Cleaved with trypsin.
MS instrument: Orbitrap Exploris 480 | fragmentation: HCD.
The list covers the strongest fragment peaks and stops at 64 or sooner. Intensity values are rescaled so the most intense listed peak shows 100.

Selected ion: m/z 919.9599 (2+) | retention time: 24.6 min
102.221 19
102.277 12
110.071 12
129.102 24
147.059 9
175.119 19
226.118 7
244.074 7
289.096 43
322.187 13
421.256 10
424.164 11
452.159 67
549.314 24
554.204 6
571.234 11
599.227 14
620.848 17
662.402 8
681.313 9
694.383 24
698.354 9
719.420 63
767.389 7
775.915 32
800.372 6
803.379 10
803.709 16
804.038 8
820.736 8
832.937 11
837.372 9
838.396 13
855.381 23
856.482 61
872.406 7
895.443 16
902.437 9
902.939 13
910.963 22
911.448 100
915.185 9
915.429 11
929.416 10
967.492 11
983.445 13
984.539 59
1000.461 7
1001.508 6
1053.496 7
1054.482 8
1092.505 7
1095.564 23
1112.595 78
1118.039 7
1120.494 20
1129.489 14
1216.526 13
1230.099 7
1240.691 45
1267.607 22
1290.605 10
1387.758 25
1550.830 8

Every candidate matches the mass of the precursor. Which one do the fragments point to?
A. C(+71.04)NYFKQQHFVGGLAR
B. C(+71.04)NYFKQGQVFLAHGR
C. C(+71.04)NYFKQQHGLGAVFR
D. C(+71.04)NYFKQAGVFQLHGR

C(+71.04)NYFKQQHGLGAVFR, listed as C.

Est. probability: 90%
Ion assignments: 175.12: y1, 322.19: y2, 421.26: y3, 549.31: y5, 662.40: y6, 719.42: y7, 856.48: y8, 984.54: y9, 1112.60: y10, 1240.69: y11, 620.85: y11^2+, 1387.76: y12, 694.38: y12^2+, 1550.83: y13, 775.92: y13^2+, 832.94: y14^2+, 289.10: b2, 452.16: b3, 599.23: b4, 855.38: b6, 983.45: b7, 1120.49: b8, 1290.61: b10, 1095.56: y10-NH3, 837.37: b6-H2O, 147.06: a1, 424.16: a3, 571.23: a4, 1092.51: a8, 910.96: parent-H2O^2+, 911.45: parent-NH3^2+, 110.07: immonium H